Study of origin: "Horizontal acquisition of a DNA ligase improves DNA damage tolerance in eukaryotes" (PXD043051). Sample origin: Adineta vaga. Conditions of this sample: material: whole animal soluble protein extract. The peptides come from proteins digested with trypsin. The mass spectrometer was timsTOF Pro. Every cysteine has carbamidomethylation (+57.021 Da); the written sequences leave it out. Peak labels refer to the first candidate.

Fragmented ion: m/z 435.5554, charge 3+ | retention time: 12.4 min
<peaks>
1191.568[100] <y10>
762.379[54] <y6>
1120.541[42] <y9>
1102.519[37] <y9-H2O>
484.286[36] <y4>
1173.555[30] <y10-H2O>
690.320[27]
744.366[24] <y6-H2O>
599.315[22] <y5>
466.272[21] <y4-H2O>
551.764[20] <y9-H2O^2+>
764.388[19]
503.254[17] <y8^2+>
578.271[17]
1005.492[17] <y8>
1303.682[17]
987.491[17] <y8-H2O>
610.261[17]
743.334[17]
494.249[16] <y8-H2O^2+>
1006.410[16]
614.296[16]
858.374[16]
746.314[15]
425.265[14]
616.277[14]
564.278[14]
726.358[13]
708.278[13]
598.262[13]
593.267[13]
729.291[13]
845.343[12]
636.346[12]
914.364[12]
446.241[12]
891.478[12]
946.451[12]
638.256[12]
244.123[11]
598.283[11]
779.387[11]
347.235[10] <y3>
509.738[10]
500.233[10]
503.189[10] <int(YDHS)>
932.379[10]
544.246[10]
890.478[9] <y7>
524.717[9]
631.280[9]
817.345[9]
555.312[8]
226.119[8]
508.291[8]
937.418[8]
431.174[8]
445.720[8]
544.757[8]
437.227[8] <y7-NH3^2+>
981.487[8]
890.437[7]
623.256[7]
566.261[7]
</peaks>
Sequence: LADDKYDHSIK - 99%
Molecular formula: C57H89N15O20; Monoisotopic mass: 1303.6408 Da; Error: +2.7 ppm; Explained intensity: 47%; Residues the ladder does not order: S9-K11